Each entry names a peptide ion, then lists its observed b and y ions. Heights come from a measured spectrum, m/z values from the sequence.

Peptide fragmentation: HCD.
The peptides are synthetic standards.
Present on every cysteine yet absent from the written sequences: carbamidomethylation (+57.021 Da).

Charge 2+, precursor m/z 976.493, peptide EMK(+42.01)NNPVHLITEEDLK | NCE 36
m/z:147.113 y:8198 id:y1, m/z:260.197 y:10000 id:y2, m/z:375.224 y:2700 id:y3
m/z:431.196 y:6299 id:b3, m/z:504.266 y:900 id:y4, m/z:633.309 y:900 id:y5
m/z:647.356 y:1100 id:y11²⁺, m/z:659.282 y:1000 id:b5, m/z:734.357 y:5200 id:y6
m/z:847.441 y:4399 id:y7, m/z:960.525 y:3501 id:y8, m/z:992.462 y:3601 id:b8
m/z:1097.584 y:5601 id:y9, m/z:1105.546 y:3999 id:b9, m/z:1218.630 y:1000 id:b10
m/z:1293.705 y:5298 id:y11

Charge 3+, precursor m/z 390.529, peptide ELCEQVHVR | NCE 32
m/z:175.119 y:7002 id:y1, m/z:206.127 y:3101 id:y3²⁺, m/z:255.661 y:1000 id:y4²⁺
m/z:274.187 y:4800 id:y2, m/z:319.690 y:300 id:y5²⁺, m/z:411.246 y:10000 id:y3
m/z:464.227 y:1700 id:y7²⁺, m/z:510.315 y:5698 id:y4, m/z:638.373 y:5601 id:y5
m/z:767.416 y:2000 id:y6

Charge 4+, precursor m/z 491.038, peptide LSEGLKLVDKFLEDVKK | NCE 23
m/z:201.123 y:800 id:b2, m/z:491.617 y:400 id:b13³⁺, m/z:544.663 y:1200 id:y14³⁺
m/z:587.677 y:4399 id:y15³⁺, m/z:616.687 y:10000 id:y16³⁺

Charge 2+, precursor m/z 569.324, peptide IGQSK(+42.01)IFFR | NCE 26
m/z:171.113 y:1300 id:b2, m/z:175.119 y:1400 id:y1, m/z:299.171 y:2600 id:b3
m/z:322.187 y:3799 id:y2, m/z:376.726 y:200 id:y5²⁺, m/z:386.203 y:800 id:b4
m/z:420.242 y:700 id:y6²⁺, m/z:469.256 y:6602 id:y3, m/z:482.269 y:600 id:b8²⁺
m/z:484.272 y:3899 id:y7²⁺, m/z:512.782 y:2500 id:y8²⁺, m/z:556.309 y:1500 id:b5
m/z:582.340 y:6001 id:y4, m/z:669.393 y:1100 id:b6, m/z:752.445 y:3701 id:y5
m/z:816.461 y:600 id:b7, m/z:839.477 y:10000 id:y6, m/z:963.530 y:100 id:b8
m/z:967.536 y:1600 id:y7, m/z:1024.557 y:7598 id:y8

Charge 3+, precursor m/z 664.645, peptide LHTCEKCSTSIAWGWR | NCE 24
m/z:175.119 y:1000 id:y1, m/z:251.150 y:6001 id:b2, m/z:352.198 y:1000 id:b3
m/z:418.220 y:2500 id:y3, m/z:465.202 y:500 id:b7²⁺, m/z:508.718 y:1000 id:b8²⁺
m/z:559.242 y:1000 id:b9²⁺, m/z:602.758 y:1500 id:b10²⁺, m/z:604.299 y:5000 id:y4
m/z:641.271 y:1500 id:b5, m/z:659.300 y:8501 id:b11²⁺, m/z:675.336 y:6499 id:y5
m/z:676.332 y:2500 id:y11²⁺, m/z:694.818 y:2000 id:b12²⁺, m/z:740.854 y:500 id:y12²⁺
m/z:769.366 y:1000 id:b6, m/z:787.858 y:500 id:b13²⁺, m/z:788.420 y:2000 id:y6
m/z:820.869 y:1000 id:y13²⁺, m/z:871.393 y:10000 id:y14²⁺, m/z:875.452 y:3000 id:y7
m/z:939.922 y:500 id:y15²⁺, m/z:976.500 y:1000 id:y8, m/z:1063.532 y:1000 id:y9
m/z:1223.563 y:1000 id:y10

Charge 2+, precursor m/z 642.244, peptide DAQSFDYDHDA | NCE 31
m/z:187.071 y:5898 id:b2, m/z:205.082 y:400 id:y2, m/z:315.130 y:3201 id:b3
m/z:342.141 y:3899 id:y3, m/z:402.162 y:1200 id:b4, m/z:441.667 y:300 id:y7²⁺
m/z:457.168 y:2900 id:y4, m/z:540.207 y:4299 id:b9²⁺, m/z:620.231 y:3401 id:y5
m/z:735.258 y:5601 id:y6, m/z:882.326 y:4500 id:y7, m/z:969.358 y:10000 id:y8
m/z:1079.406 y:500 id:b9, m/z:1097.417 y:800 id:y9

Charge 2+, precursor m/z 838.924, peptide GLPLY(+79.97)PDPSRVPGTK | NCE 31
m/z:147.113 y:300 id:y1, m/z:248.160 y:200 id:y2, m/z:268.166 y:700 id:b3
m/z:381.250 y:400 id:b4, m/z:402.235 y:2000 id:y4, m/z:501.303 y:200 id:y5
m/z:527.288 y:100 id:y10²⁺, m/z:624.279 y:1500 id:b5, m/z:648.803 y:1400 id:y11²⁺
m/z:753.871 y:10000 id:y13²⁺, m/z:836.359 y:200 id:b7, m/z:841.489 y:5498 id:y8
m/z:1053.569 y:6699 id:y10, m/z:1275.613 y:500 id:b11, m/z:1296.598 y:400 id:y11
m/z:1506.735 y:100 id:y13